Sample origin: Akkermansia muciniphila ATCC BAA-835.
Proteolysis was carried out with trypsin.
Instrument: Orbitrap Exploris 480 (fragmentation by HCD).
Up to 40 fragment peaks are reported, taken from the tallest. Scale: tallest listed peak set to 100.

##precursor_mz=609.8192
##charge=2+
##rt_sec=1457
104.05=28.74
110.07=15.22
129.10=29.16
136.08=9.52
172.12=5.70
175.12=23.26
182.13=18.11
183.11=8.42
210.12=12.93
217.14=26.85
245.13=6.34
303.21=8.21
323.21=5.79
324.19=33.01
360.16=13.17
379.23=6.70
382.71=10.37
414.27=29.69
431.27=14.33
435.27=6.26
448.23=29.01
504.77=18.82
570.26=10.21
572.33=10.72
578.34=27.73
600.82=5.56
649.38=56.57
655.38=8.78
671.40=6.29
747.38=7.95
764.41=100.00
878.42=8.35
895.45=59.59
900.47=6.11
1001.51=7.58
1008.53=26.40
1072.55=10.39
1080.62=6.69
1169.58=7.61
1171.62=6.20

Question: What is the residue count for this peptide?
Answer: It has 10 residues.

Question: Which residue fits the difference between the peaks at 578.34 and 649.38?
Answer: Gap: 71.04 | Match: alanine (A) | Residue mass: 71.04

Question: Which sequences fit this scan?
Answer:
* [Gln->pyro-Glu]-QVLMDAFQKR (confidence 99%)

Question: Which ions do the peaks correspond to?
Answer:
* 175.12 = y1
* 303.21 = y2
* 431.27 = y3
* 578.34 = y4
* 649.38 = y5
* 764.41 = y6
* 382.71 = y6 2+
* 895.45 = y7
* 448.23 = y7 2+
* 1008.53 = y8
* 504.77 = y8 2+
* 324.19 = b3
* 570.26 = b5
* 747.38 = y6-NH3
* 878.42 = y7-NH3
* 183.11 = a2
* 600.82 = precursor-H2O 2+
* 217.14 = LM-CO internal
* 245.13 = LM internal
* 360.16 = LMD internal
* 104.05 = M immonium
Probably co-isolated: KTNTPIVATNDVHFLR/3 at m/z 609.34, with y3 435.27, y4 572.33, b6 655.38, y5 671.40, y7 900.47, y8 1001.51, y9 1072.55, y10 1171.62